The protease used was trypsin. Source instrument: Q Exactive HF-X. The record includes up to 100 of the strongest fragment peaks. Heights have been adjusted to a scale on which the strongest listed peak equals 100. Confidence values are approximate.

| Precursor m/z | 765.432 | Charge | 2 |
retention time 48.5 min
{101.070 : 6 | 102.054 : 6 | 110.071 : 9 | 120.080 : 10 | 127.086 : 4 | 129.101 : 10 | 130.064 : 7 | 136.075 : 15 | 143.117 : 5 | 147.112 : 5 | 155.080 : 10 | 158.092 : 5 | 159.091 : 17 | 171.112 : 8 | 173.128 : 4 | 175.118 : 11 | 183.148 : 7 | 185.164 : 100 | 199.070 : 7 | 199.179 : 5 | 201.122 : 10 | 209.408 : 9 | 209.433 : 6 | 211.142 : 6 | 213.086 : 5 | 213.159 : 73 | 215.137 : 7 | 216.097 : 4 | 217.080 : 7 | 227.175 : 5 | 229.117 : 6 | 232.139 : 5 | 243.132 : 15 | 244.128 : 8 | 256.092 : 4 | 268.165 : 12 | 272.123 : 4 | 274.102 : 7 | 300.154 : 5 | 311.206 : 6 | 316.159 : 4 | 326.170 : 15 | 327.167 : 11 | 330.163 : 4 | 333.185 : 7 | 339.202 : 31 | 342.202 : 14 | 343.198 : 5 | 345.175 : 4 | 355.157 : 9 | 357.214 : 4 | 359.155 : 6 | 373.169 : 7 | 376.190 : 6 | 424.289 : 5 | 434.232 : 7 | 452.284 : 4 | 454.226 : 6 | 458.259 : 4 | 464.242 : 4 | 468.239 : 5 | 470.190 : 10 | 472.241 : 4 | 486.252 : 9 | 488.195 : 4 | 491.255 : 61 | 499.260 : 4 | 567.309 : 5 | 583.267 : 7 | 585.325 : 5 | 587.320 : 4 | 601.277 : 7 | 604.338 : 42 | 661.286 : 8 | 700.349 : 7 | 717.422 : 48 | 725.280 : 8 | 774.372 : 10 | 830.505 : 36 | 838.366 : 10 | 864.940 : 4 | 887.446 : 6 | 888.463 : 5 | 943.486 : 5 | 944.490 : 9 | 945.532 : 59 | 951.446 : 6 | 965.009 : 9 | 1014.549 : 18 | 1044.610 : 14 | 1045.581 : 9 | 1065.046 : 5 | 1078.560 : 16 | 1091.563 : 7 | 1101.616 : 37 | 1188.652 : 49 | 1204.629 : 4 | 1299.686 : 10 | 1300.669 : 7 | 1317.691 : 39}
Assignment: VLESGVDILIGTTGR, probability 99%
Mods: none
Molecular formula: C66H116N18O23
Calculated monoisotopic mass: 1528.8461 Da
Intensity explained: 64%
Bond coverage: 13 of 14
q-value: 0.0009
Neutral mass: 1528.849 Da
Order not shown by the fragments: V1-L2
Peak assignments: {"102.05": "immonium E", "143.12": "int(IG-CO)", "158.09": "y1-NH3", "171.11": "int(IG)", "175.12": "y1", "185.16": "a2", "199.07": "int(ES-H2O)", "199.18": "int(IL-CO)", "201.12": "int(DI-CO)", "213.16": "b2", "215.14": "int(LE-CO)", "217.08": "int(ES)", "227.18": "int(IL)", "229.12": "int(DI)", "232.14": "y2", "243.13": "int(LE)", "244.13": "int(SGV)", "256.09": "int(ESG-H2O)", "272.12": "int(GVD)", "274.10": "int(ESG)", "316.16": "y3-NH3", "330.16": "int(LES)", "333.19": "y3", "342.20": "b3", "359.16": "int(SGVD)", "373.17": "int(ESGV)", "434.23": "y4", "458.26": "a5", "468.24": "b5-H2O", "486.25": "b5", "491.26": "y5", "567.31": "b6-H2O", "585.33": "b6", "604.34": "y6", "700.35": "b7", "717.42": "y7", "830.51": "y8", "945.53": "y9", "1044.61": "y10", "1101.62": "y11", "1188.65": "y12", "1299.69": "y13-H2O", "1300.67": "y13-NH3", "1317.69": "y13"}